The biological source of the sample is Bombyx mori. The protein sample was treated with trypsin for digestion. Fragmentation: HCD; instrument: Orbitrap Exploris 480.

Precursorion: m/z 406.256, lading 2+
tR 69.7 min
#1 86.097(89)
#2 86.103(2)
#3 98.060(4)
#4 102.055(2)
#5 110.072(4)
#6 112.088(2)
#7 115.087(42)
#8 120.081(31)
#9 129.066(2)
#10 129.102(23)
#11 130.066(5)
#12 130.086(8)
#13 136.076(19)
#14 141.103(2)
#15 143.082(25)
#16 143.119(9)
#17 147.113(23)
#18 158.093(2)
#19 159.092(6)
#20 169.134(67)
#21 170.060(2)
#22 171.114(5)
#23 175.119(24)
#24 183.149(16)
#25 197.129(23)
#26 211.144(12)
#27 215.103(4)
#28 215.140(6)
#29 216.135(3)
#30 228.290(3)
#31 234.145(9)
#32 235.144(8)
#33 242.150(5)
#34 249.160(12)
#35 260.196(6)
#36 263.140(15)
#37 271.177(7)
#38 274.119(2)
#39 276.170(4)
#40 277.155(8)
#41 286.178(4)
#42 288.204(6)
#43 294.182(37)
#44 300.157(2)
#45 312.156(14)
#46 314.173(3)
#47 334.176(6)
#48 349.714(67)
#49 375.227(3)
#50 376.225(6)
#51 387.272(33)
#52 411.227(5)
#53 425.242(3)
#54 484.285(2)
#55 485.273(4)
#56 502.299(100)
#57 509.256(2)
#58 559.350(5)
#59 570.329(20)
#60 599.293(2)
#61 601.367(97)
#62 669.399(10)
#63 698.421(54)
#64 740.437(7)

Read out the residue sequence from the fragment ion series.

With m/z 406.256 and charge 2+, the precursor has a neutral mass of 810.497 Da.

y ions in order from the C-terminus, measured from water plus a proton (19.018):
y1 175.119: +156.101 = R
y2 288.204: +113.085 = L/I
y3 387.272: +99.068 = V
y4 502.299: +115.027 = D
y5 601.367: +99.068 = V
y6 698.421: +97.054 = P
Step from the final y ion to the whole peptide (MH+): 113.08 = L/I

For the b series, read from the N-terminus and start from a proton (1.007):
b2 211.144: +210.137 = perhaps L/I + P (order unknown)
b4 425.242: +214.098 = perhaps D + V (order unknown)
Last b -> MH+ - H2O (whole peptide): 368.25 = a gap that this step does not resolve

The matching sequence is LPVDVIR, which has a calculated mass of 810.496 Da. The ladders do not distinguish L from I.

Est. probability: 99%
What each peak is: 86.097 = imm L/I | 112.088 = imm R-NH3 | 158.093 = y1-NH3 | 169.134 = internal PV-CO | 175.119 = y1 | 183.149 = a2 | 197.129 = internal PV | 211.144 = b2 | 215.103 = internal VD | 271.177 = y2-NH3 | 288.204 = y2 | 312.156 = internal PVD | 314.173 = internal VDV | 349.714 = y6^2 | 387.272 = y3 | 411.227 = internal PVDV | 425.242 = b4 | 484.285 = y4-H2O | 485.273 = y4-NH3 | 502.299 = y4 | 601.367 = y5 | 698.421 = y6